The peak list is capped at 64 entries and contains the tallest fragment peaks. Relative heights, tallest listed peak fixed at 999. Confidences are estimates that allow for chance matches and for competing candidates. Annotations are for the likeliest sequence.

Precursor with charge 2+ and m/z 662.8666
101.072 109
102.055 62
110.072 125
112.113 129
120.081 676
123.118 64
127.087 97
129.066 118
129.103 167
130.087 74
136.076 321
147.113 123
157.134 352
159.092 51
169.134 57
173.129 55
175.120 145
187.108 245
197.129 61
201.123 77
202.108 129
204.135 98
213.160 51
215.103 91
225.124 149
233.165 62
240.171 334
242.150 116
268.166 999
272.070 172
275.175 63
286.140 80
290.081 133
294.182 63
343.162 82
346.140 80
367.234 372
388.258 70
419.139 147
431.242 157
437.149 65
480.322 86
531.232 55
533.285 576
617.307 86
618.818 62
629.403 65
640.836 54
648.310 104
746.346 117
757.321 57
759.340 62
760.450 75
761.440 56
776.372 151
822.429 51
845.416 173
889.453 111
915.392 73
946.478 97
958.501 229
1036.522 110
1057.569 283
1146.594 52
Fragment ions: y1 at 147.113, y2 at 294.182, y3 at 431.242, y5 at 617.307, y6 at 746.346, y7 at 845.416, y8 at 958.501, y9 at 1057.569, b2 at 268.166, b3 at 367.234, b4 at 480.322, y1-H2O at 129.103, y1-NH3 at 130.087, a1 at 112.113, a2 at 240.171, internal VL at 213.160, imm. Q at 101.072, imm. E at 102.055, imm. H at 110.072, imm. F at 120.081
Suggested sequence: (+26.02)-IQVLVEADHFK - good, 85%; else none of these - speculative, 15%
Mods: an acetaldehyde adduct on the N-terminus; Calculated monoisotopic mass: 1323.7187 Da; Matched intensity: 47%; Cleavages seen: 8 of 10; Protein match: Galectin-3 (Lgals3, P16110); Residues: 214-224; Organism: Mus musculus

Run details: The biological material was derived from Mus musculus. Conditions of this sample: strain: C57BL/6; material: jejunum enterocytes. Protein cleavage by trypsin. Which fragmentation method? HCD.